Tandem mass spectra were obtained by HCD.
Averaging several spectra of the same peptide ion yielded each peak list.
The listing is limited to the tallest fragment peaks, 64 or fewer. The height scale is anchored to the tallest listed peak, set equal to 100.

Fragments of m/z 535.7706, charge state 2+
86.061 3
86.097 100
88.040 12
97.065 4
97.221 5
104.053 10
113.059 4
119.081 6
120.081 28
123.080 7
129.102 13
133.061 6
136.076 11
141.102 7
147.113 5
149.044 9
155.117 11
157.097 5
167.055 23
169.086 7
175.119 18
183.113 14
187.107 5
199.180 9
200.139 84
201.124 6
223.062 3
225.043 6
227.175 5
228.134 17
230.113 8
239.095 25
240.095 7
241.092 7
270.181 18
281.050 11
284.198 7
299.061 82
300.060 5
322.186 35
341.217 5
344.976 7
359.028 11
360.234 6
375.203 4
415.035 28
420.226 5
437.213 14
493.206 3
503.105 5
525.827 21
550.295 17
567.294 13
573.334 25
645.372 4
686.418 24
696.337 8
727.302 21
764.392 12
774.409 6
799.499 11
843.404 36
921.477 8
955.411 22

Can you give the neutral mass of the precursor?
Applying (m/z − 1.00728) × 2 yields 1069.527 Da.

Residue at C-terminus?
K, that is, lysine.

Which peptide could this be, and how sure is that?
NIFEFC(cam)IK (confidence 99%)

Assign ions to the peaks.
147.113 (y1); 420.226 (y3); 567.294 (y4); 696.337 (y5); 843.404 (y6); 228.134 (b2); 375.203 (b3); 129.102 (y1-H2O); 200.139 (a2); 86.097 (imm. L/I); 120.081 (imm. F)

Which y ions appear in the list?
y1, y3, y4, y5 and y6.

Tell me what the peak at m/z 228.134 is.
That peak, m/z 228.134, is b2: the first 2 residues (NI), charge 1+.

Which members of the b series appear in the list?
b2 and b3.

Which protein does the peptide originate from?
Putative lipopolysaccharide heptosyltransferase 4 (waaU, P27242), residues 89 to 96.